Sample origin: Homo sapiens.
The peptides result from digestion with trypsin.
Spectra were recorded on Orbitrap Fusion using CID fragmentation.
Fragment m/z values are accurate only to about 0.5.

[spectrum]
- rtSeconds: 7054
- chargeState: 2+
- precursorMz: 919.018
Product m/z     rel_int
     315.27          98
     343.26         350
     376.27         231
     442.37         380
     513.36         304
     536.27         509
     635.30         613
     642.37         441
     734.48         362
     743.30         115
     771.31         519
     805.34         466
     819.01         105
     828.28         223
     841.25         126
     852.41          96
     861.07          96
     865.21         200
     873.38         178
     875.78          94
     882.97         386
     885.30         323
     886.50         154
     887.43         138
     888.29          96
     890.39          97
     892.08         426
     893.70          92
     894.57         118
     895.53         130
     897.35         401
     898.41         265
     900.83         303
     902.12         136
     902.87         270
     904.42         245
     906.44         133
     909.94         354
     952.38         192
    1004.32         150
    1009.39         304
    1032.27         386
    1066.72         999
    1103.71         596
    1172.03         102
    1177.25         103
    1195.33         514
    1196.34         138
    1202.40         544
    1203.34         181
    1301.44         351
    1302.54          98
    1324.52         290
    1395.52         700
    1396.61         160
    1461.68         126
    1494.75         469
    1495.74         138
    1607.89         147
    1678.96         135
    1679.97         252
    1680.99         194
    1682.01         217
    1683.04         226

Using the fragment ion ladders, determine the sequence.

The precursor m/z of 919.018 at charge 2+ translates to a neutral mass of 1836.021 Da.

y series, C-terminal residue first, counted from water plus a proton (19.018):
y1 376.27: +357.25 = K(+229.16)
y2 536.27: +160.00 = C(+57.02)
y3 635.30: +99.03 = V
y4 734.48: +99.18 = V
y5 805.34: +70.86 = A
y6 952.38: +147.04 = F
y7 1009.39: +57.01 = G
y8 1066.72: +57.33 = G
y9 1195.33: +128.61 = E
y10 1324.52: +129.19 = E
y11 1395.52: +71.00 = A
y12 1494.75: +99.23 = V
Beyond the last y ion, up to the whole peptide (MH+): 342.28 = L/I with the terminal +229.16

b-ion ladder, read starting at the N-terminus, from a single proton (1.007):
b1 343.26: +342.25 = L/I with the terminal +229.16
b2 442.37: +99.11 = V
b3 513.36: +70.99 = A
b4 642.37: +129.01 = E
b5 771.31: +128.94 = E
b6 828.28: +56.97 = G
b7 885.30: +57.02 = G
b8 1032.27: +146.97 = F
b9 1103.71: +71.44 = A
b10 1202.40: +98.69 = V
b11 1301.44: +99.04 = V
b12 1461.68: +160.24 = C(+57.02)
MH+ minus water minus the last b ion: 357.34 = K(+229.16)

Assigned peptide [TMT6plex]-LVAEEGGFAVVC[Carbamidomethyl]K[TMT6plex], theoretical mass 1836.022 Da. Telling L from I takes more than these masses.

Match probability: 99%
Fragment matches: y8 at 1066.72, y11 at 1395.52, y3 at 635.30, b9 at 1103.71, b10 at 1202.40, b5 at 771.31, y9 at 1195.33, y2 at 536.27, y12 at 1494.75, y5 at 805.34, b4 at 642.37, b8 at 1032.27, b2 at 442.37, y4 at 734.48, parent-18^2 at 909.94, b11 at 1301.44, b1 at 343.26, b7 at 885.30, b3 at 513.36, y7 at 1009.39, y10 at 1324.52, y1 at 376.27, b6 at 828.28, y6 at 952.38, b10 isotope at 1203.34, y11 isotope at 1396.61, b7 isotope at 886.50, y9 isotope at 1196.34, y12 isotope at 1495.74, b12 at 1461.68, a5 at 743.30, a1 at 315.27, b11 isotope at 1302.54